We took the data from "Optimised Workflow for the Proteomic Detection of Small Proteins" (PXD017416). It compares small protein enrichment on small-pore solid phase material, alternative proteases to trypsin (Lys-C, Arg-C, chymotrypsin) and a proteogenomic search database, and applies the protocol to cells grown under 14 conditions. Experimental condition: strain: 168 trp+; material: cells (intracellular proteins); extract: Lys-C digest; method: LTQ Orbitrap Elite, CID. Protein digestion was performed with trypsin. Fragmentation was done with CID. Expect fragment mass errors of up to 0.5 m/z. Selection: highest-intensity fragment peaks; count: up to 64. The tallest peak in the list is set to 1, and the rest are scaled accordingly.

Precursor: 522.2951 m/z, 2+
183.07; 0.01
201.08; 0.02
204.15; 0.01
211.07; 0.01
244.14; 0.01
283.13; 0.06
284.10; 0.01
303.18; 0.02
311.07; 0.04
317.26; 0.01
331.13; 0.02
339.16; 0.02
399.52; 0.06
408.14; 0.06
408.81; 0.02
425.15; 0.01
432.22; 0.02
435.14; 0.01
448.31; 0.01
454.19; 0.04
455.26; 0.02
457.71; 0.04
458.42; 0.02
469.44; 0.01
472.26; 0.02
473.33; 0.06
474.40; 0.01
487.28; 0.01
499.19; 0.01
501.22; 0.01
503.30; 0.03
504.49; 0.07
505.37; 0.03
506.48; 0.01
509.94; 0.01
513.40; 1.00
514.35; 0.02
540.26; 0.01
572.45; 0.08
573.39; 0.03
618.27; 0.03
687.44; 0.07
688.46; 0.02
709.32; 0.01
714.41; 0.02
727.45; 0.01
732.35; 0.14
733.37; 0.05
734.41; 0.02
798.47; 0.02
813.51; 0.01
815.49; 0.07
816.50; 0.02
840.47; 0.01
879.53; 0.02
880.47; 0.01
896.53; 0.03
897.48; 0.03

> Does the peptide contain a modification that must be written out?
No, none.

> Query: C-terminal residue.
Lysine (K).

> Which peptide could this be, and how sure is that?
EVQDVRIGK 99%

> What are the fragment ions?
[(513.40, "precursor-H2O^2+"), (572.45, "y5"), (687.44, "y6"), (815.49, "y7"), (473.33, "y4"), (454.19, "b4-H2O"), (457.71, "y8^2+"), (896.53, "y8-H2O"), (573.39, "y5 isotope"), (339.16, "b3-H2O"), (688.46, "y6 isotope"), (816.50, "y7 isotope"), (474.40, "y4 isotope")]

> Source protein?
Phosphoribosylformylglycinamidine synthase subunit PurS (purS, P12049), residues 33 to 41.

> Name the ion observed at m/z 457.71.
The annotation at m/z 457.71 is y8^2+, which stands for the last 8 residues (VQDVRIGK), charge 2+.